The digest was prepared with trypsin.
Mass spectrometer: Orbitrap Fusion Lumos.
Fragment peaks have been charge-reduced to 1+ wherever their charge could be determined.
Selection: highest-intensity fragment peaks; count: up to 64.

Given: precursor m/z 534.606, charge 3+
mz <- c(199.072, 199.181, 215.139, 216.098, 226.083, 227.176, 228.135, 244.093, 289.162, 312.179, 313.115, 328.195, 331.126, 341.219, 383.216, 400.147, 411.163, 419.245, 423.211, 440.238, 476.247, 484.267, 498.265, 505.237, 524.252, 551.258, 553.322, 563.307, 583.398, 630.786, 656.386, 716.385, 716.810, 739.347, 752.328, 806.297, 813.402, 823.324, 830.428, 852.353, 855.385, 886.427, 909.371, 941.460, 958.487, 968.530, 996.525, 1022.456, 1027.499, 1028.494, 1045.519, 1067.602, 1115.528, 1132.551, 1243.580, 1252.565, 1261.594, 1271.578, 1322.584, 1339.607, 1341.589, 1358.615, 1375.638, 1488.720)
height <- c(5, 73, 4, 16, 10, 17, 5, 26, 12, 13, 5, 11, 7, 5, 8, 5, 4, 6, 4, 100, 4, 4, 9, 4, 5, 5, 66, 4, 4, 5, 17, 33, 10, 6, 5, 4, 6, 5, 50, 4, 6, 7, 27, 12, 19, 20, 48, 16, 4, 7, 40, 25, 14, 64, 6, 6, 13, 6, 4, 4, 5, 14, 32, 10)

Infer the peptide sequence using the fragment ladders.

The precursor has m/z 534.606 and charge 3+, which gives a neutral mass of 1600.796 Da.

Take water plus a proton (19.018) as the start and read the y series from the C-terminus:
y2 312.179: +293.161 = maybe H + R; order not shown
y3 383.216: +71.037 = A
y4 440.238: +57.022 = G
y5 553.322: +113.084 = L/I
y6 716.385: +163.063 = Y
y7 830.428: +114.043 = N
y8 958.487: +128.059 = Q
y9 1045.519: +87.032 = S
y10 1132.551: +87.032 = S
y11 1261.594: +129.043 = E
y12 1375.638: +114.044 = N
y13 1488.720: +113.082 = L/I
From: last y ion; to: whole peptide (MH+); difference: 113.08 = L/I

The b-ion series, read from the N-terminus, with a start of 1.007 (one proton):
b2 227.176: +226.169 = possibly L/I + L/I
b3 341.219: +114.043 = N
b ion 886.427: +545.208 = an unread stretch

Reading, N- to C-terminus: LLNESSQNYLGA[293.161 Da] (unresolved stretches are given as masses). Each L may be isoleucine.

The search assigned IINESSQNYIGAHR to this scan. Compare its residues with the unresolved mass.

Gap 293.161 -> HR (293.160)
Total: 1600.796 Da calculated, 1600.796 Da from the precursor.

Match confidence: 0.99
What each peak is:
312.179: y2
383.216: y3
440.238: y4
553.322: y5
716.385: y6
830.428: y7
958.487: y8
1045.519: y9
1132.551: y10
1261.594: y11
1375.638: y12
1488.720: y13
227.176: b2
341.219: b3
886.427: b8
423.211: y4-NH3
813.402: y7-NH3
941.460: y8-NH3
1027.499: y9-H2O
1028.494: y9-NH3
1115.528: y10-NH3
1243.580: y11-H2O
1358.615: y12-NH3
199.181: a2
216.098: internal SQ
226.083: internal NE-H2O
228.135: internal IN
244.093: internal NE
313.115: internal NES-H2O
331.126: internal NES